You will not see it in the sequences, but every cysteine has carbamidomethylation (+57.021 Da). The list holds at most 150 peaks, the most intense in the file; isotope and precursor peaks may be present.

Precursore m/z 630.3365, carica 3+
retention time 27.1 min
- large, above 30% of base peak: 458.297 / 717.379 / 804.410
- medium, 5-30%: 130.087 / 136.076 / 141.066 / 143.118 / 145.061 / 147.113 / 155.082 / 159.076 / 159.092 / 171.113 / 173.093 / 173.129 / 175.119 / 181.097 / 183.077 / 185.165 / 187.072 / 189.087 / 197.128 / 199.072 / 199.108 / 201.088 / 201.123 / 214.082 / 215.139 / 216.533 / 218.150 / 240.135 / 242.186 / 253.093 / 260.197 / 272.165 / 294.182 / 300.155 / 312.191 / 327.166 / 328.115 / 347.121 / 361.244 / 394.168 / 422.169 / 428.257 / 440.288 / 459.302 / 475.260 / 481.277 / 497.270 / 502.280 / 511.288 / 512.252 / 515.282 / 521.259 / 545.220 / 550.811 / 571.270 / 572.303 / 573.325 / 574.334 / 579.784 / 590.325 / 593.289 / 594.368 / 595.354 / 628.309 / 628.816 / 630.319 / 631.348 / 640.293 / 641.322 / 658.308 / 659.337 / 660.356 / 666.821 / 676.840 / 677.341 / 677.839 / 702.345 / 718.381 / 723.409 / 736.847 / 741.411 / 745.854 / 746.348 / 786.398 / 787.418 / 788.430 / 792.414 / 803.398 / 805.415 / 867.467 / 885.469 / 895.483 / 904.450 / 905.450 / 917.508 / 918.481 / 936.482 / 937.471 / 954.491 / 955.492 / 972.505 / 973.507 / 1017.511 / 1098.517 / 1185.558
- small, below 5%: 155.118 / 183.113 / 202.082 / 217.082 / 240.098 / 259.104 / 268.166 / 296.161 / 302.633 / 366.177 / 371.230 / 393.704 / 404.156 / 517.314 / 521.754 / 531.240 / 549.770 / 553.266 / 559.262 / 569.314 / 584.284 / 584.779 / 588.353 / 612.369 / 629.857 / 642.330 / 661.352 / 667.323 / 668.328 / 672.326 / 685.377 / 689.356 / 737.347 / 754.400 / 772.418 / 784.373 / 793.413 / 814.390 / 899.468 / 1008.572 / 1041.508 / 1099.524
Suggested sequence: EAIKGLESGSLSGSDPTLK (prob. 99%)
Calculated monoisotopic mass: 1887.9789 Da
Matched intensity: 47%
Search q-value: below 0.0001
Protein: Tetraspanin (EmuJ_001077100, B6VFH7)
Species: Echinococcus multilocularis
Ions assigned:
| m/z | ion |
|---|---|
| 130.087 | y1-NH3 |
| 143.118 | int GL-CO |
| 145.061 | int SG |
| 147.113 | y1 |
| 171.113 | int GL |
| 173.093 | a2 |
| 173.129 | int SL-CO |
| 181.097 | int PT-H2O |
| 183.077 | b2-H2O |
| 183.113 | int SL-H2O |
| 189.087 | int ES-CO |
| 197.128 | int TL-H2O |
| 199.072 | int ES-H2O |
| 199.108 | int PT |
| 201.088 | b2 |
| 201.123 | int SL |
| 215.139 | int TL |
| 217.082 | int ES |
| 242.186 | y2-H2O |
| 260.197 | y2 |
| 294.182 | int PTL-H2O |
| 296.161 | b3-H2O |
| 312.191 | int PTL |
| 347.121 | int SGSD |
| 361.244 | y3 |
| 393.704 | y8-H2O++ |
| 440.288 | y4-H2O |
| 458.297 | y4 |
| 459.302 | y4 iso1 |
| 481.277 | b5-H2O |
| 573.325 | y5 |
| 612.369 | b6 |
| 660.356 | y6 |
| 717.379 | y7 |
| 718.381 | y7 iso1 |
| 723.409 | b7-H2O |
| 741.411 | b7 |
| 786.398 | y8-H2O |
| 804.410 | y8 |
| 805.415 | y8 iso1 |
| 885.469 | b9 |
| 954.491 | b10-H2O |
| 955.492 | b10-H2O iso1 |
| 972.505 | b10 |
| 973.507 | b10 iso1 |
Probably mixed in: GELVSAFSGHTNDVNSVR (3+), giving y1 175.119, b2 187.072, b3 300.155, y4 475.260, y5 574.334, y6 689.356, y7 803.398, y8 904.450, y9 1041.508, y11 1185.558

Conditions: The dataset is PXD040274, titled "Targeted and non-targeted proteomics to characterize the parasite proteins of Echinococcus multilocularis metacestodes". The sample is from Echinococcus multilocularis. Sample details: material: metacestode vesicle tissue; method: nanoLC C18, Q Exactive, data-dependent label-free. Protein digestion was performed with trypsin. Fragmentation method: HCD.